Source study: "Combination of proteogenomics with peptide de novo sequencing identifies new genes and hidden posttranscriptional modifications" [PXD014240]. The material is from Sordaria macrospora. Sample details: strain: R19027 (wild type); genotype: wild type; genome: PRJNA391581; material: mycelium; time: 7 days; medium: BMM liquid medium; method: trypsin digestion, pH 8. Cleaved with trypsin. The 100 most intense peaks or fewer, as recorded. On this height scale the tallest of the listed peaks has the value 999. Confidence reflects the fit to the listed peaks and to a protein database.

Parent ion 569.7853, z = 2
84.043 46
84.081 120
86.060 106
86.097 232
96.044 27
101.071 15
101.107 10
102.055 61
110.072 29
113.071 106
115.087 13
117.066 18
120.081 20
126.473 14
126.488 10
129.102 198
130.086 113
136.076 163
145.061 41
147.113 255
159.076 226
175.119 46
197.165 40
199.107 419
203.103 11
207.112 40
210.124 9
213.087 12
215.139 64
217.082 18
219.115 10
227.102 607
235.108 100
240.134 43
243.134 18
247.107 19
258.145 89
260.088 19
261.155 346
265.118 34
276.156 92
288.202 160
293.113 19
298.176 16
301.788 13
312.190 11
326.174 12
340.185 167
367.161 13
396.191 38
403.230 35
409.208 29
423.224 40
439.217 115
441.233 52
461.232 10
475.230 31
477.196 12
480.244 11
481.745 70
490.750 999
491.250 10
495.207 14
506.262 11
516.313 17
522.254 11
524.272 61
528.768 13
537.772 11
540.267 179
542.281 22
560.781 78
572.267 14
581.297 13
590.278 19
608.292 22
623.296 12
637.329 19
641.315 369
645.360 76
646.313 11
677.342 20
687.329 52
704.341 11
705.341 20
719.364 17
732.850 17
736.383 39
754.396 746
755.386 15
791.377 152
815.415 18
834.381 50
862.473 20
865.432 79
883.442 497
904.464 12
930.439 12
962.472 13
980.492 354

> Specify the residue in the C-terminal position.
The residue is lysine (K).

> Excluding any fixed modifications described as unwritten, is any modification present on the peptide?
No modification to report.

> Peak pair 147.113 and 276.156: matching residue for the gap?
The peaks are 129.043 apart, matching glutamate (E) with residue mass 129.043.

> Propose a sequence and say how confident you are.
  GTPELTTYEK - confident

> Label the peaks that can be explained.
y1 at 147.113 | y2 at 276.156 | y3 at 439.217 | y4 at 540.267 | y5 at 641.315 | y6 at 754.396 | y7 at 883.442 | y8 at 980.492 | y8(2+) at 490.750 | b2 at 159.076 | y1-H2O at 129.102 | y1-NH3 at 130.086 | y2-H2O at 258.145 | y4-H2O at 522.254 | y5-H2O at 623.296 | y6-H2O at 736.383 | y7-H2O at 865.432 | y8-H2O at 962.472 | y8-H2O(2+) at 481.745 | b4-H2O at 367.161 | b5-H2O at 480.244 | b6-H2O at 581.297 | prec-H2O(2+) at 560.781 | internal-TP at 199.107 | internal-TT at 203.103 | internal-LT at 215.139 | internal-PE at 227.102 | internal-EL at 243.134 | internal-TY-H2O at 247.107 | internal-TY at 265.118 | internal-YE at 293.113 | internal-PEL at 340.185 | internal-TPEL at 441.233 | internal-TTYE at 495.207 | internal-PELTT at 542.281 | internal-PELTTY at 705.341 | imm. E-H2O at 84.043 | imm. K-NH3 at 84.081 | imm. L/I at 86.097 | imm. K at 101.107 | imm. E at 102.055 | imm. Y at 136.076 | y8(2+) isotope at 491.250

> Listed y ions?
y1, y2, y3, y4, y5, y6, y7 and y8.